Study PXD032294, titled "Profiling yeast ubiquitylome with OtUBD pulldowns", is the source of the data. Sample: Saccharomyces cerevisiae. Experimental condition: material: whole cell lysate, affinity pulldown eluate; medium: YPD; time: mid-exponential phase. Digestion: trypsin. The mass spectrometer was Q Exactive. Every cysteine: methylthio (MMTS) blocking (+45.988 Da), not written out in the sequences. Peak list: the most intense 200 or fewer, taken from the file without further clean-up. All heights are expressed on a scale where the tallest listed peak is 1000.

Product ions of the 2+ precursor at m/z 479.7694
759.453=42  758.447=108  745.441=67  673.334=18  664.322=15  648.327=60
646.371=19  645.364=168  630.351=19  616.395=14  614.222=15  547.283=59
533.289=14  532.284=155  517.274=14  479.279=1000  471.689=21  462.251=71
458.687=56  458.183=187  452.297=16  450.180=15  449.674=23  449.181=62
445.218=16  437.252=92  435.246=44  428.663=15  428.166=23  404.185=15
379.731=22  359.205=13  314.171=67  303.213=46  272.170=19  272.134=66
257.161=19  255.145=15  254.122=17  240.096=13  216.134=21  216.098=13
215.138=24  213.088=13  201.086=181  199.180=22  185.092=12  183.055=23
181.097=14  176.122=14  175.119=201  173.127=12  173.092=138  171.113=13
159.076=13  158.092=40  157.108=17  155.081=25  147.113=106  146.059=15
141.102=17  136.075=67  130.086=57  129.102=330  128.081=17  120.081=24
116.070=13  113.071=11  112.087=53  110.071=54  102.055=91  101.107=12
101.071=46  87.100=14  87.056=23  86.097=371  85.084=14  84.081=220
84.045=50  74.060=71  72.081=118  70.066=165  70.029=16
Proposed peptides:
* AELLNDRK: 0.98
PTMs: none
Elemental formula: C40H71N13O14
Monoisotopic mass: 957.5243 Da
Precursor mass error: -0.1 ppm
Backbone bonds with an ion: 5 of 7
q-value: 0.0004
Source protein: DNA-directed RNA polymerase II subunit RPB11 (RPB11, P38902)
Position in protein: 48-55
Taxon: Saccharomyces cerevisiae
Neutral mass: 957.524 Da
Residues whose order the peaks leave open: A1-E2, N5-D6
Ion assignments: 84.045 immonium E-H2O, 84.081 immonium K-NH3, 85.084 immonium K-NH3+i, 86.097 immonium L/I, 87.056 immonium N, 87.100 immonium L/I+i, 101.107 immonium K, 102.055 immonium E, 112.087 immonium R-NH3, 129.102 y1-H2O, 130.086 y1-NH3, 147.113 y1, 173.092 a2, 201.086 b2, 303.213 y2, 314.171 b3, 379.731 y6^2, 435.246 y7-H2O^2, 532.284 y4, 533.289 y4+i, 645.364 y5, 646.371 y5+i, 758.447 y6, 759.453 y6+i